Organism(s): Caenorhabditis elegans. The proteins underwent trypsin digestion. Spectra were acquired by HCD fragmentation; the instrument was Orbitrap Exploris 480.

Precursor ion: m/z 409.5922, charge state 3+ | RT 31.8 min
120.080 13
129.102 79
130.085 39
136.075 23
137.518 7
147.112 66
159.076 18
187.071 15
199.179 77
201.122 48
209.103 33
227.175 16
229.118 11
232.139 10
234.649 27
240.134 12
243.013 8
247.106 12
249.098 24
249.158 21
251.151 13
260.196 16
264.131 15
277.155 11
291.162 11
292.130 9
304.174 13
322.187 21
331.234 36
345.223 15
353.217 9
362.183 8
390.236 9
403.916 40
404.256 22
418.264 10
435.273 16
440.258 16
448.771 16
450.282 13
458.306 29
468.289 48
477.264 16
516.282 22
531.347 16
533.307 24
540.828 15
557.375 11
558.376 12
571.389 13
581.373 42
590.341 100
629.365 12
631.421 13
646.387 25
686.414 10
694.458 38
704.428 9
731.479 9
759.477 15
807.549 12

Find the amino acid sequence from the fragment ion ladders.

Neutral mass 1225.755 Da (precursor m/z 409.5922, 3+).

y series, read from the C-terminus, starting from water plus a proton (19.018):
y1 147.112: +128.094 = K
y2 260.196: +113.084 = L/I
y3 331.234: +71.038 = A
y4 468.289: +137.055 = H
y5 581.373: +113.084 = L/I
y6 694.458: +113.085 = L/I
y7 807.549: +113.091 = L/I
Mass difference, last y ion to MH+: 419.21 = a stretch that the mass alone does not identify

Reading the b ions from the N-terminus, with a proton (1.007) as the start:
b? 533.307: +532.300 = a stretch that the mass alone does not identify
b? 646.387: +113.080 = L/I
b? 759.477: +113.090 = L/I

Reading, N- to C-terminus: <419.21>LLLHALK (unresolved stretches are given as masses). L = Leu or Ile.

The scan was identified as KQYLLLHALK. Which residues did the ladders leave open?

KQY weighs 419.217, for the gap of 419.21.
Whole peptide: calculated 1225.755 Da, measured 1225.755.

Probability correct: 0.99
Fragment matches:
120.080,b2-H2O++
129.102,y1-H2O
130.085,y1-NH3
136.075,Y immonium
147.112,y1
199.179,int. LL-CO
209.103,int. HA
227.175,int. LL
234.649,y4++
240.134,b2-NH3
249.158,int. YL-CO
251.151,int. LH
260.196,y2
264.131,int. QY-CO
277.155,int. YL
292.130,int. QY
322.187,int. LHA
331.234,y3
390.236,int. YLL
403.916,precursor-NH3+++
435.273,int. LLHA
440.258,b7-NH3++
448.771,b7++
450.282,y4-H2O
468.289,y4
516.282,b4-NH3
533.307,b4
540.828,b9++
581.373,y5
629.365,b5-NH3
646.387,b5
694.458,y6
731.479,a6
759.477,b6
807.549,y7